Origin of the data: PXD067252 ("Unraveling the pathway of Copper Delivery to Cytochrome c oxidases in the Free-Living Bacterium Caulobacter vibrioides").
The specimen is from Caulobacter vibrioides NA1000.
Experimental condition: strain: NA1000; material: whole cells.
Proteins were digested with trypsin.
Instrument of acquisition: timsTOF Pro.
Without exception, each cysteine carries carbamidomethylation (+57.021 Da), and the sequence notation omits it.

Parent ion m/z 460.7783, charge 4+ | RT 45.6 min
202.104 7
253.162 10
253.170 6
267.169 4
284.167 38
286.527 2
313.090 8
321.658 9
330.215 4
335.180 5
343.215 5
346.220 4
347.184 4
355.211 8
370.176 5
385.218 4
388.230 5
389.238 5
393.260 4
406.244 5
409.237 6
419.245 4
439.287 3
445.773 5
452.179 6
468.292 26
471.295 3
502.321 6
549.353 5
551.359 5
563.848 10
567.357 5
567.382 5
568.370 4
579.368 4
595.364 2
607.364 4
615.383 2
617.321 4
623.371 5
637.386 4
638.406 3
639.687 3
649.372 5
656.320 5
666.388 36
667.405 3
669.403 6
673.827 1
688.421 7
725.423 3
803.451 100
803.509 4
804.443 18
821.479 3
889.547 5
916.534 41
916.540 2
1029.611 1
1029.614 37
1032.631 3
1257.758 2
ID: DIRPLAHLLPFVIAHK
Match probability: 0.99
PTMs: none | Calculated mass: 1839.0883 Da | Bonds covered: 11 of 15 | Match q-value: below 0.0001 | Organism: Caulobacter vibrioides | Precursor neutral mass: 1839.084 Da
Explained peaks:
803.45 → b7
916.53 → b8
284.17 → y2
1029.61 → b9
666.39 → b6
468.29 → y4
563.85 → b10++
355.21 → y3
623.37 → y11++
567.36 → y5
406.24 → y7++
649.37 → b6-NH3
637.39 → b11++
385.22 → b3
471.30 → internal LLPF
595.36 → b5